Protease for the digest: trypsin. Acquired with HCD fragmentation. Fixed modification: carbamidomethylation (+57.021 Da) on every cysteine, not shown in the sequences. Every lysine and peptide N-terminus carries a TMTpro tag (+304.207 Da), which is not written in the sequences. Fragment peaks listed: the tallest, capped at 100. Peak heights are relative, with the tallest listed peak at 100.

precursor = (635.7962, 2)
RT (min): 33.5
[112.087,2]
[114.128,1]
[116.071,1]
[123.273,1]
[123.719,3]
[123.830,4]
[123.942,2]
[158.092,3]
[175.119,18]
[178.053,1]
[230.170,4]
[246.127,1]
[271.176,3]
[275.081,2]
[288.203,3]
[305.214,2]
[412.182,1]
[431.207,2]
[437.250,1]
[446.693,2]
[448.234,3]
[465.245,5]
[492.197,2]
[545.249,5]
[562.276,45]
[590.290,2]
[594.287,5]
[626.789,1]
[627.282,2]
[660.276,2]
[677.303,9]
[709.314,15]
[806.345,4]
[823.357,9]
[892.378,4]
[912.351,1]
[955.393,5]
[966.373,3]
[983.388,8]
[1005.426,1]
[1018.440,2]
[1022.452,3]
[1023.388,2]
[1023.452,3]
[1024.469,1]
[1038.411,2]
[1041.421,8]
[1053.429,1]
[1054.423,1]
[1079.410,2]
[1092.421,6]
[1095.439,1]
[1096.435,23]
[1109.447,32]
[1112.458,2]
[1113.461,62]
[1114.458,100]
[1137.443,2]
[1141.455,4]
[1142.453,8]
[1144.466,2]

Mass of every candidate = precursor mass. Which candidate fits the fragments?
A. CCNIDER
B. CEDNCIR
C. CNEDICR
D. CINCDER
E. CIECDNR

Pick B, CEDNCIR.

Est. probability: 99%
Fragment ions: y1 175.119, y2 288.203, y3 448.234, y4 562.276, y5 677.303, y6 806.345, b1 465.245, b2 594.287, b3 709.314, b4 823.357, b5 983.388, y1-NH3 158.092, y2-NH3 271.176, y3-NH3 431.207, y4-NH3 545.249, y5-NH3 660.276, a1 437.250, a5 955.393, precursor-H2O++ 626.789, precursor-NH3++ 627.282, imm. R-NH3 112.087, whole tag 305.214